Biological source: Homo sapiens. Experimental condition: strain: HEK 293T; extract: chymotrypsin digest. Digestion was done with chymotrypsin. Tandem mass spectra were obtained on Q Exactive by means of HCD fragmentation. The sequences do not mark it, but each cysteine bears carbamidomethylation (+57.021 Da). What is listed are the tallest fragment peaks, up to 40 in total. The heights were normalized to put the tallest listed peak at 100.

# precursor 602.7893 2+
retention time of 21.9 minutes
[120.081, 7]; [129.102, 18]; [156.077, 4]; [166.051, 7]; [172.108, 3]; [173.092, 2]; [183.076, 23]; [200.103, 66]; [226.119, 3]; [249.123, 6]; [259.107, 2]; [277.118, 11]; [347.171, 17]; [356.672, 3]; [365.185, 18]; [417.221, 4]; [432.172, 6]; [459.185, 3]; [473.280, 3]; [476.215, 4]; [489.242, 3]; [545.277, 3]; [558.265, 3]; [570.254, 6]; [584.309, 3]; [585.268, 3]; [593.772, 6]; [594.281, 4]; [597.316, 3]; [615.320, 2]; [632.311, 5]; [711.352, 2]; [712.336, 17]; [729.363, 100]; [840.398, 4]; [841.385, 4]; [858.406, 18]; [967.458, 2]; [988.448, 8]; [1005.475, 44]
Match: AQFEPSQRQN (confidence 99%)
Molecular formula: C50H77N17O18 | Monoisotopic mass: 1203.5632 Da | Error: +0.7 ppm | Matched intensity: 84% | Protein match: ATP-dependent RNA helicase A (DHX9, Q08211) | Residues: 316-325 | Taxon: Homo sapiens | Order not shown by the fragments: A1-Q2, R8-N10
Peak labels: 120.08 -> immonium F, 172.11 -> a2+, 183.08 -> b2-NH3+, 200.10 -> b2+, 249.12 -> int(FE-CO), 259.11 -> int(FE-H2O), 277.12 -> int(FE), 347.17 -> b3+, 356.67 -> y6-NH3++, 365.19 -> y6++, 417.22 -> y3+, 459.19 -> b4-NH3+, 476.22 -> b4+, 545.28 -> y4+, 558.27 -> y9-H2O++, 594.28 -> p-NH3++, 632.31 -> y5+, 711.35 -> y6-H2O+, 712.34 -> y6-NH3+, 729.36 -> y6+, 840.40 -> y7-H2O+, 841.39 -> y7-NH3+, 858.41 -> y7+, 988.45 -> y8-NH3+, 1005.48 -> y8+